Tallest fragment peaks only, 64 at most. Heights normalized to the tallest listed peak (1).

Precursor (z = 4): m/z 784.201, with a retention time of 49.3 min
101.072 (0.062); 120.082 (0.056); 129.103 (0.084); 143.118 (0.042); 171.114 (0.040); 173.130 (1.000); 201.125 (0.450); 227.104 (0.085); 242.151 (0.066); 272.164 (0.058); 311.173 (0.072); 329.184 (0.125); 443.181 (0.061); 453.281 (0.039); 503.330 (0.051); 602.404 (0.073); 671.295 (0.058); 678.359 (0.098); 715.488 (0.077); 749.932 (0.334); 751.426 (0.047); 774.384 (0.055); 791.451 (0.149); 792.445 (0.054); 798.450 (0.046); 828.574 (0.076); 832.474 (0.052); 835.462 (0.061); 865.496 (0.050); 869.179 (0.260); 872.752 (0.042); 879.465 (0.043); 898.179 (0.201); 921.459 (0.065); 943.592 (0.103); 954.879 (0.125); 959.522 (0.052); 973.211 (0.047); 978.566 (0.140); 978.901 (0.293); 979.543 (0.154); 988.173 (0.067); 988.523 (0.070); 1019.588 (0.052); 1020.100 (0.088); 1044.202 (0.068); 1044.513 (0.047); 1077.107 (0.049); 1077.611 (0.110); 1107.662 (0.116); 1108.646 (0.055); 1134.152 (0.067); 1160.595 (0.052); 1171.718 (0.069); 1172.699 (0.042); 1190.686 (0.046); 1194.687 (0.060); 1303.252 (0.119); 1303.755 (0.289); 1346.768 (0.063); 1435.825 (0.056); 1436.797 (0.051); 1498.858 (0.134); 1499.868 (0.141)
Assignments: 101.072 immonium Q; 129.103 y1-H2O; 143.118 int. VA-CO; 171.114 int. VA; 173.130 a2; 201.125 b2; 227.104 int. PE; 242.151 int. LQ; 272.164 b3; 311.173 b4-H2O; 329.184 b4; 443.181 int. PETD; 503.330 y4; 602.404 y5; 671.295 int. PETDLD; 715.488 y6; 749.932 y13²⁺; 828.574 y7; 869.179 y23³⁺; 898.179 y24³⁺; 943.592 y8; 954.879 y26³⁺; 978.566 y27³⁺; 978.901 y27³⁺ M+1; 1019.588 y18²⁺; 1077.107 y19²⁺; 1077.611 y19²⁺ M+1; 1171.718 y10; 1303.252 y23²⁺; 1303.755 y23²⁺ M+1; 1346.768 y24²⁺; 1498.858 y13; 1499.868 y13 M+1
Shortlist:
- TVAGLSPELLDKLQGLPETDLDLIVRLSK - very high
Elemental formula: C140H241N35O45 | Backbone bonds with an ion: 14 of 28 | Organism: Acididesulfobacillus acetoxydans | Measured neutral mass: 3132.775 Da

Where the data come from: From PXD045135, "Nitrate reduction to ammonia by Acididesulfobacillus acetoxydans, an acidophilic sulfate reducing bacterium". Sample: Acididesulfobacillus acetoxydans. Conditions of this sample: strain: DSM 29876; material: cells; medium: anoxic basal medium with glycerol and yeast extract; time: mid-exponential phase; treatment: nitrate as electron acceptor (20 mM nitrate). enzyme=trypsin. Spectra were recorded on Orbitrap Exploris 480 using HCD fragmentation.